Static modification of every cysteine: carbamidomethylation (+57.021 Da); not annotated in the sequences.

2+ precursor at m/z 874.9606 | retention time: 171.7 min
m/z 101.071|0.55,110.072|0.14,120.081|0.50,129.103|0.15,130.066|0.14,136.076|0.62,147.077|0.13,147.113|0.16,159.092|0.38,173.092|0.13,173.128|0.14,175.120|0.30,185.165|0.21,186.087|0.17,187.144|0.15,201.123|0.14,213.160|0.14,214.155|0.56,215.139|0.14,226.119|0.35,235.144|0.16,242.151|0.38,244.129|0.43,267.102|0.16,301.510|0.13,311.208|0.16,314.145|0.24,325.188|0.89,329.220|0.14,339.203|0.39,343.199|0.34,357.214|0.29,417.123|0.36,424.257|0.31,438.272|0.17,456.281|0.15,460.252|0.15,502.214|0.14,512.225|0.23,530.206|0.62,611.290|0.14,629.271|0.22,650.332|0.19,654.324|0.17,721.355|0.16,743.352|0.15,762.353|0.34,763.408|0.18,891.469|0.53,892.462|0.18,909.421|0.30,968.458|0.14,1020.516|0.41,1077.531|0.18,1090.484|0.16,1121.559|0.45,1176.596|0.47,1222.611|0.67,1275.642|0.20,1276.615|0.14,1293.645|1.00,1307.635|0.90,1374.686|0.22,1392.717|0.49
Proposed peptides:
1. AATIVATTEGALW[Trp->Kynurenin]GLDR: good
PTMs: oxidation to kynurenine on W13 | Formula: C76H125N21O26 | Calculated monoisotopic mass: 1747.9105 Da | Matched intensity: 40% | Measured neutral mass: 1747.907 Da
Assignments: 159.092 is imm W | 175.120 is y1 | 226.119 is b3-H2O | 242.151 is internal GAL | 244.129 is b3 | 329.220 is a4 | 339.203 is b4-H2O | 357.214 is b4 | 438.272 is b5-H2O | 456.281 is b5 | 460.252 is y4 | 650.332 is y5 | 763.408 is y6 | 891.469 is y8 | 1020.516 is y9 | 1121.559 is y10 | 1222.611 is y11 | 1275.642 is y12-H2O | 1276.615 is y12-NH3 | 1293.645 is y12 | 1374.686 is y13-H2O | 1392.717 is y13

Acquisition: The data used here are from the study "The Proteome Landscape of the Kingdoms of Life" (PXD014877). The proteins had been digested by trypsin. Mass spectrometer: Q Exactive. Fragmentation method: HCD.